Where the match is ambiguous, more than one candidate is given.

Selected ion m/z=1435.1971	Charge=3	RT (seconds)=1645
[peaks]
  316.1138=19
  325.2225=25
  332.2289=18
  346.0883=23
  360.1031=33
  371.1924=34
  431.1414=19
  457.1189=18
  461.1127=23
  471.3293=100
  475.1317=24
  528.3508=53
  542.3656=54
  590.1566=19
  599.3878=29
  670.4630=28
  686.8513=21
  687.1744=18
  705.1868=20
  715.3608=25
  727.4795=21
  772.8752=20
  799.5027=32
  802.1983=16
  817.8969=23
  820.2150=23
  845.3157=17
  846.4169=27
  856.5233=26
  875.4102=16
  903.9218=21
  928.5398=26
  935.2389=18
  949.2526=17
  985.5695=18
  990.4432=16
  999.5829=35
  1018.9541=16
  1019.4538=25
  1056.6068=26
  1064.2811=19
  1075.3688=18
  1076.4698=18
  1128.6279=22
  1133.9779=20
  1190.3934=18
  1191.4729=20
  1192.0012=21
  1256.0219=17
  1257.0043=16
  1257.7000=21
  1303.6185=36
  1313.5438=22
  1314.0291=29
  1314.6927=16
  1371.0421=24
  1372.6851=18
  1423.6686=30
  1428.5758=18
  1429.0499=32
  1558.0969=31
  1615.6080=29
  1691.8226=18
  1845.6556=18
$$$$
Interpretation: LAADEDDDDDDEEDDDEDDDDDDFDDEEAEEKAPVK(cam)K
How sure: about even, 50%
Could also be: LAADEDDDDDDEEDDDEDDDDDDFDDE(cam)EAEEKAPVKK (less likely, 5%); LAADEDDDDDDEEDDDEDDDDDDFD(cam)DEEAEEKAPVKK (less likely, 5%)
The doubt is over which residue is modified.
Measured neutral mass: 4302.569 Da
Explained peaks for the first candidate: 528.3508 y4; 371.1924 b4; 360.1031 internal DED; 599.3878 y5; 846.4169 y14++; 1056.6068 y9; 856.5233 y7; 715.3608 y12++; 1019.4538 y17++ 13C; 1371.0421 y23++; 475.1317 internal DEDD; 346.0883 internal DDD; 461.1127 internal DDDD; 1313.5438 y22++; 903.9218 y15++; 727.4795 y6; 772.8752 y13++; 1133.9779 y19++; 431.1414 internal ADED; 316.1138 internal ADE; 332.2289 y2; 1076.4698 y18++; 985.5695 y8; 1691.8226 y14; 1190.3934 b11; 1075.3688 b10; 845.3157 b8; 1256.0219 y21++; 1018.9541 y17++; 1314.6927 y11

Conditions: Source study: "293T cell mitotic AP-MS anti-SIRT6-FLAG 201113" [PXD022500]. The sample was taken from Homo sapiens. Experimental condition: strain: HEK293T; material: cells; treatment: paclitaxel (mitotic arrest); time: mitosis; medium: DMEM with 10% fetal bovine serum; extract: anti-FLAG immunoprecipitation, in-gel digest. Digestion protease: trypsin. Instrument: Q Exactive HF, HCD.